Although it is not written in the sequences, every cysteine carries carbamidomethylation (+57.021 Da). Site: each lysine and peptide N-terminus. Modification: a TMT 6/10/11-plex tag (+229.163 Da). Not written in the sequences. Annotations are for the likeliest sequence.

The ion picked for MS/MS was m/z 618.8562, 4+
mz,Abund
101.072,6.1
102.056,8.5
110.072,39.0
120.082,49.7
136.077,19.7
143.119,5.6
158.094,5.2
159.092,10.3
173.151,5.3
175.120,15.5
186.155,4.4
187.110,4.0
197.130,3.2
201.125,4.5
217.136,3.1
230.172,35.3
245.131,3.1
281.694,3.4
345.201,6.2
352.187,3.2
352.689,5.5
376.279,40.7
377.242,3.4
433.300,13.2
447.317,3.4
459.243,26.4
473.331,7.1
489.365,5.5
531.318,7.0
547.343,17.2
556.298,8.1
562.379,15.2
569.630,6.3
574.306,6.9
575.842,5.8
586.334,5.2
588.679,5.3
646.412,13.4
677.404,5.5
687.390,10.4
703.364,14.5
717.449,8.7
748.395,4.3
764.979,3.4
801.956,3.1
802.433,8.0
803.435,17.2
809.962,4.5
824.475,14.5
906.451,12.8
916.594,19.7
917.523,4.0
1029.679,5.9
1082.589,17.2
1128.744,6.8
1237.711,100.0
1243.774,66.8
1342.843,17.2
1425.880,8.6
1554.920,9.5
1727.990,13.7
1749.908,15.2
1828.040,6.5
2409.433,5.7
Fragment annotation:
- immonium E, 102.056
- immonium H, 110.072
- whole tag, 230.172
- y1, 376.279
- y2, 433.300
- y3, 547.343
- y4, 646.412
- y5, 717.449
- b10(2+), 809.962
- b4, 916.594
- b5, 1029.679
- b6, 1128.744
- b7, 1243.774
- b8, 1342.843
- b9-CH4SO, 1425.880
- b10-CH4SO, 1554.920
Candidate peptides:
1. LKTDLVDVM[+15.9949]EHAVNGK (99%)
Modifications: oxidation on M9
Theoretical neutral mass: 2471.4026 Da
Mass error: -2.8 ppm
Share of listed intensity explained: 38%
Backbone bonds with an ion: 11 of 15
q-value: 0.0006
Protein's organism: Cupriavidus necator

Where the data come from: The sample comes from Cupriavidus necator H16. Conditions of this sample: strain: H16; material: cells. The digestion used trypsin. Measurements were performed with Q Exactive as the instrument. Fragment m/z values are singly charged equivalents where a charge could be assigned, and as recorded otherwise.